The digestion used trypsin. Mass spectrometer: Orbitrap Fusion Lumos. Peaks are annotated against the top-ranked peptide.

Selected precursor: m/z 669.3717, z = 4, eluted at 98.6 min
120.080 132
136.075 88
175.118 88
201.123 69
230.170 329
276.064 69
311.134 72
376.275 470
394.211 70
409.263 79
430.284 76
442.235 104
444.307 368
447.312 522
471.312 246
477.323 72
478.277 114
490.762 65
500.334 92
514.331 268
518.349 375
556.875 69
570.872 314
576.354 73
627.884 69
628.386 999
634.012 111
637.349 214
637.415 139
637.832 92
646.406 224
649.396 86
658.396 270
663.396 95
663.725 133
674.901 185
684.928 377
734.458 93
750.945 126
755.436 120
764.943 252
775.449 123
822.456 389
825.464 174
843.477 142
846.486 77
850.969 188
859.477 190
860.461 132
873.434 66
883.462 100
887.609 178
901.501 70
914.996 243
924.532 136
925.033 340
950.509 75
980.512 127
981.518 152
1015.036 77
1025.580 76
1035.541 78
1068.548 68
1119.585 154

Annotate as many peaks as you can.
376.28 y1 +K[TMT6plex] | 447.31 y2 +A | 518.35 y3 +A | 646.41 y4 +Q | 775.45 y5 +E | 846.49 y6 +A | 409.26 b3^2 +[TMT6plex]-EK[TMT6plex]T | 514.33 b5^2 +PL | 570.87 b6^2 +I | 628.39 b7^2 +D | 684.93 b8^2 +L | 764.94 b9^2 +C[Carbamidomethyl] | 822.46 b10^2 +D | 850.97 b11^2 +G | 915.00 b12^2 +Q | 950.51 b13^2 +A | 1015.04 b14^2 +E | 430.28 y2-NH3 | 276.06 internal C[Carbamidomethyl]D | 230.17 cleaved tag

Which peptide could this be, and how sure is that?
[TMT6plex]-EK[TMT6plex]TPLIDLC[Carbamidomethyl]DGQAEQAAK[TMT6plex]
Probability: 0.98